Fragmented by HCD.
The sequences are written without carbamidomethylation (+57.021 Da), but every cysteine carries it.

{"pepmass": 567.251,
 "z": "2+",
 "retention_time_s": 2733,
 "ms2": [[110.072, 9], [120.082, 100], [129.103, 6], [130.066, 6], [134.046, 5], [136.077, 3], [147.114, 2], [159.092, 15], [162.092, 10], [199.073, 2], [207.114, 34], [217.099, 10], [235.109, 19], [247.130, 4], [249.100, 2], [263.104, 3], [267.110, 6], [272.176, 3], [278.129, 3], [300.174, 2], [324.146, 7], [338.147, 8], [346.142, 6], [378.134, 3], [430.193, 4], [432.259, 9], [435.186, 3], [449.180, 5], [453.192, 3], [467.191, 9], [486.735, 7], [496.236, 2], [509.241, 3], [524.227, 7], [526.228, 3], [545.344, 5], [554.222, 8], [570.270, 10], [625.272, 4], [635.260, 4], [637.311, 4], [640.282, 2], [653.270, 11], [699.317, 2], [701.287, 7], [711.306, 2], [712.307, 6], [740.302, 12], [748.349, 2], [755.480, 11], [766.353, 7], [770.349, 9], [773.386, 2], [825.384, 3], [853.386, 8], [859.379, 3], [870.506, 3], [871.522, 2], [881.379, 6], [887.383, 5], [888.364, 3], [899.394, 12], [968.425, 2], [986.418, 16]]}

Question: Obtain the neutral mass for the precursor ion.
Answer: 1132.487 Da, the result of (m/z minus 1.00728) times 2.

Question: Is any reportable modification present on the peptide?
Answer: None.

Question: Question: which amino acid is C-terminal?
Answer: D, aspartate.

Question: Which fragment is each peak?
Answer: immonium H = 110.072, immonium F = 120.082, y1 = 134.046, immonium W = 159.092, a2 = 207.114, b2-H2O = 217.099, b2 = 235.109, y2 = 247.130, int EH-H2O = 249.100, int EH = 267.110, int WL-CO = 272.176, int WL = 300.174, int HW = 324.146, int AEH = 338.147, b3-H2O = 346.142, b4 = 435.186, int EHW = 453.192, int EAEH = 467.191, int AEHW = 524.227, y4 = 570.270, y5 = 699.317, b6 = 701.287, y6 = 770.349, y7-H2O = 881.379, y7 = 899.394, y8-H2O = 968.425, y8 = 986.418

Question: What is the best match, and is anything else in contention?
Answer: FSEAEHWLD (very high)

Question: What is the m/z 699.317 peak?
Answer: Ion y5 is the peak at m/z 699.317: the last 5 residues (EHWLD), charge 1+.

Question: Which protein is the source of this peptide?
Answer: Leucine--tRNA ligase, cytoplasmic (LARS1, Q9P2J5), residues 174 to 182.

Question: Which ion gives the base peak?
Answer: Peak at m/z 120.082, assigned immonium F: the immonium ion of phenylalanine.